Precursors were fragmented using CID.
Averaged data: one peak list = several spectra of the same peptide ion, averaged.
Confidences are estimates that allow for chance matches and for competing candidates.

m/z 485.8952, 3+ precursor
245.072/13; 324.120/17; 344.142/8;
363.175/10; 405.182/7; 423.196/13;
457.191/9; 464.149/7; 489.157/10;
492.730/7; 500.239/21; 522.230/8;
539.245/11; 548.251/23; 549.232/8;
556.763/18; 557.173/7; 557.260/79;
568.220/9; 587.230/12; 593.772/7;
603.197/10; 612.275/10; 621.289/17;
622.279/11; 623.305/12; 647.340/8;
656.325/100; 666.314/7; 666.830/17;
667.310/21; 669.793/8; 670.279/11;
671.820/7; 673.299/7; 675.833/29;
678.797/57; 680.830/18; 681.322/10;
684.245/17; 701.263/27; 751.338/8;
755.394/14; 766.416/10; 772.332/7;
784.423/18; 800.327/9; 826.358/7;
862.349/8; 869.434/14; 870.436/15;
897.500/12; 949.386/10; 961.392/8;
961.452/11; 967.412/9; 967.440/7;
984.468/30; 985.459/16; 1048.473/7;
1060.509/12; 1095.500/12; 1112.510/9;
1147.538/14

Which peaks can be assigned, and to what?
363.18	y3
500.24	y4
557.26	y5
656.33	y6
755.39	y7
869.43	y8
984.47	y9
492.73	y9^2
1112.51	y10
556.76	y10^2
621.29	y11^2
678.80	y12^2
344.14	b3
587.23	b5
701.26	b6
800.33	b7
539.25	y5-H2O
967.44	y9-NH3
1095.50	y10-NH3
548.25	y10-NH3^2
612.28	y11-H2O^2
669.79	y12-H2O^2
670.28	y12-NH3^2
684.25	b6-NH3
772.33	a7
245.07	int(DE)
324.12	int(GHE)
423.20	int(VGHE)
457.19	int(QDNV)
870.44	y8 13C
985.46	y9 13C

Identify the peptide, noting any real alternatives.
VDEQDNVVGHESK
Confidence: 99%

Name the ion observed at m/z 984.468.
Assignment for m/z 984.468: y9, i.e. the last 9 residues (DNVVGHESK), charge 1+.

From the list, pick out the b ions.
b3, b5, b6 and b7.

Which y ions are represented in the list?
y3, y4, y5, y6, y7, y8, y9, y10, y11 and y12.